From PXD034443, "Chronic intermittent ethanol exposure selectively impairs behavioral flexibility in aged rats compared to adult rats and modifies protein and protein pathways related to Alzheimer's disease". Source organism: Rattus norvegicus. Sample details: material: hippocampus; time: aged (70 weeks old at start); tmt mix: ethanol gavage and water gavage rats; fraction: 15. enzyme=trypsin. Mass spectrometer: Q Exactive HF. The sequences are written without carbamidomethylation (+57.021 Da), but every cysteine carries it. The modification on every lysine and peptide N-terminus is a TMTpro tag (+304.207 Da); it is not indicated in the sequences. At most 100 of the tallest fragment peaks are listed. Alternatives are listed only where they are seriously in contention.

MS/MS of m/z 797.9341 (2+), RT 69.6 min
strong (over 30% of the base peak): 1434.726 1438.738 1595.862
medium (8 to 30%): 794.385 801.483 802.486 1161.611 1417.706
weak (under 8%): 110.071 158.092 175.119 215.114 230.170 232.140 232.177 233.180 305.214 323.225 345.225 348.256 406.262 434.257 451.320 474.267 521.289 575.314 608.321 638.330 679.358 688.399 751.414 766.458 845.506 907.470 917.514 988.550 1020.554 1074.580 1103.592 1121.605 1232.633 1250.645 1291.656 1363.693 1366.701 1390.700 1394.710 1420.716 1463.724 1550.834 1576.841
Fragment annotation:
175.119 → y1
232.140 → y2
345.225 → y3
474.267 → y4
575.314 → y5
688.399 → y6
801.483 → y7
1074.580 → y10
1161.611 → y11
434.257 → b1
521.289 → b2
608.321 → b3
679.358 → b4
794.385 → b5
907.470 → b6
1020.554 → b7
1121.605 → b8
1250.645 → b9
158.092 → y1-NH3
215.114 → y2-NH3
1103.592 → b8-H2O
1232.633 → b9-H2O
406.262 → a1
305.214 → whole tag
Proposed sequence: ESSADILTEIGR
Conf.: 99%
PTMs: only the fixed ones | Error: +0.1 ppm | Matched intensity: 24% | Backbone bonds with an ion: 11 of 11 | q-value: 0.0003 | From protein: Voltage-gated monoatomic cation channel TMEM109 (Tmem109, Q6AYQ4) | Position in protein: 48-59 | Taxon: Rattus norvegicus | Neutral mass: 1593.854 Da